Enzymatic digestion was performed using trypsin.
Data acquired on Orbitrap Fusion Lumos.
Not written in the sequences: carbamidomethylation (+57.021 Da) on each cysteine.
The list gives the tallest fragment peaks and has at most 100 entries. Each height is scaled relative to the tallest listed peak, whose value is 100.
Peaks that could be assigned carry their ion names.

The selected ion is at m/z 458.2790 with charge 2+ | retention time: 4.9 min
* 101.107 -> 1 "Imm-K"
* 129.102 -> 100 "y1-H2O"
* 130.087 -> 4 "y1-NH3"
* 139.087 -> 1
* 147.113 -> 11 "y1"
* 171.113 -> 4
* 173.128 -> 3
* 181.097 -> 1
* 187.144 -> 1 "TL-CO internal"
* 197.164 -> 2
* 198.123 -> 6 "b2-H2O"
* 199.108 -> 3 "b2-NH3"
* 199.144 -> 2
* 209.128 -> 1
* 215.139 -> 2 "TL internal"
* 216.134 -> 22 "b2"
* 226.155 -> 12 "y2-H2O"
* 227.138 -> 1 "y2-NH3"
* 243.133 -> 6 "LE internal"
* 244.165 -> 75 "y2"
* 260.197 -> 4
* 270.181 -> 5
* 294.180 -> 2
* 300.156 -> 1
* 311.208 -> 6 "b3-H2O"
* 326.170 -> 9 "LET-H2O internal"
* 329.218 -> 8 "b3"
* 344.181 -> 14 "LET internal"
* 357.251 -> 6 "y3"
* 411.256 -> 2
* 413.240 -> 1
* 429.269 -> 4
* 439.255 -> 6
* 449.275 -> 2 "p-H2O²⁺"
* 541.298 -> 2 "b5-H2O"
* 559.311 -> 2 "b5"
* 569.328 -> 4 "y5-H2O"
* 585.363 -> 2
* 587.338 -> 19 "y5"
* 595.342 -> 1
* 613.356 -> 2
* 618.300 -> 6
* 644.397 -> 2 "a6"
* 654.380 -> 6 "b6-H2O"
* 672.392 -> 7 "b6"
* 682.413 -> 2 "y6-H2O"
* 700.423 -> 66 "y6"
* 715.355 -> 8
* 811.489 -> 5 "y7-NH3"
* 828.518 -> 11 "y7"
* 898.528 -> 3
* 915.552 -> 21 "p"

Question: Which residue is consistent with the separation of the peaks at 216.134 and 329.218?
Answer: The step is 113.084; leucine or isoleucine (L/I) has residue mass 113.084 and matches it.

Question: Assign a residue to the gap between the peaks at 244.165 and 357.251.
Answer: Difference 113.086, in line with leucine or isoleucine (L/I) (residue mass 113.084).

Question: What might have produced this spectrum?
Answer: SKLETLPK
Chance of being right: 0.99